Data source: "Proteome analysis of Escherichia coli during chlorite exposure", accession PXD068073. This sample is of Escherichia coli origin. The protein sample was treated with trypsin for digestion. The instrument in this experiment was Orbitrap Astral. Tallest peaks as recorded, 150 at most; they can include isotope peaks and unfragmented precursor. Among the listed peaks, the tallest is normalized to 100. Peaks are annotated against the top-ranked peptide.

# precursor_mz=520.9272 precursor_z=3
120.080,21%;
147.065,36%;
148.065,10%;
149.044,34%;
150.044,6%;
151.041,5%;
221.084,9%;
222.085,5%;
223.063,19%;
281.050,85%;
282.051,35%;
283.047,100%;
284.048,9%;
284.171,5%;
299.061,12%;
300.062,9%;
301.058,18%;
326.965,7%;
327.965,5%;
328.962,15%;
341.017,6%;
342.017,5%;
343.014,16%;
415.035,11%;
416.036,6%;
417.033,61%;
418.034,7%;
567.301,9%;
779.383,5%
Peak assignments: 284.17 -> y2; 567.30 -> y4; 779.38 -> y6; 120.08 -> immonium F
Best match: M[+15.9949]VQLFFPDPWHK
Certainty: probable, 90%
Not ruled out: n/a
Precursor error: +0.2 ppm; Cleavages seen: 3 of 11; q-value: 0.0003; Protein: tRNA (guanine-N(7)-)-methyltransferase (trmB, P0A8I6); Protein's organism: Escherichia coli; Observed mass: 1559.760 Da